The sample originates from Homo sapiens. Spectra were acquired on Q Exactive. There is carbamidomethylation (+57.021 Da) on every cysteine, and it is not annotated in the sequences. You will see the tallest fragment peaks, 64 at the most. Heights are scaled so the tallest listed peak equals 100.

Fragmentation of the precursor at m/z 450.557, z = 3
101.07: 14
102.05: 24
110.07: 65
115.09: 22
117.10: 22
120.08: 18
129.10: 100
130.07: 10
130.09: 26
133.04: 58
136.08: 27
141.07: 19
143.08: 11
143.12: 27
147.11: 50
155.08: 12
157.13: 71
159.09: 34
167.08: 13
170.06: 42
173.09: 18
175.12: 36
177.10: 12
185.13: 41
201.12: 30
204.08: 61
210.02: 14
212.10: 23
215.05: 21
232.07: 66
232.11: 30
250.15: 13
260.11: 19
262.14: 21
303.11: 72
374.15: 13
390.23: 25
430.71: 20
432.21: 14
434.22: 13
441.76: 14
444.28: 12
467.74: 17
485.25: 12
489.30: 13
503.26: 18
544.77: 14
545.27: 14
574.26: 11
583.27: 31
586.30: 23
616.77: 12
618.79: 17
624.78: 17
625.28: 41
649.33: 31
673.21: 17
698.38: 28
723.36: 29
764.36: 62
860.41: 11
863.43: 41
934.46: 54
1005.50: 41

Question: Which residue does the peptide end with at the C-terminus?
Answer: K, lysine.

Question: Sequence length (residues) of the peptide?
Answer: 12 residues in total.

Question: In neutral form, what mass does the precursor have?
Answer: First m/z − 1.00728, then × 3: 1348.649 Da.

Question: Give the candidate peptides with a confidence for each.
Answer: IACAAVDCVKDK
Confidence: secure
Other contenders: none

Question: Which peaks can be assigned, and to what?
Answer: y1 147.11; y2 262.14; y3 390.23; y4 489.30; y5 649.33; y6 764.36; y7 863.43; y7(2+) 432.21; y8 934.46; y8(2+) 467.74; y9 1005.50; y9(2+) 503.26; y10(2+) 583.27; y11(2+) 618.79; b2 185.13; b6 586.30; b10(2+) 544.77; y1-H2O 129.10; y1-NH3 130.09; y10-H2O(2+) 574.26; a2 157.13; internal ACA 303.11; internal ACAA 374.15; immonium C(cam) 133.04; b10(2+) M+1 545.27

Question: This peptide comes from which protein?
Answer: Protein disulfide-isomerase A5 (PDIA5, Q14554), residues 449 to 460.

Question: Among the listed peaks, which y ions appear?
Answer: y1, y2, y3, y4, y5, y6, y7, y8, y9, y10 and y11.

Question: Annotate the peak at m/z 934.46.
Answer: That peak, m/z 934.46, is y8: the last 8 residues (AVDCVKDK), charge 1+.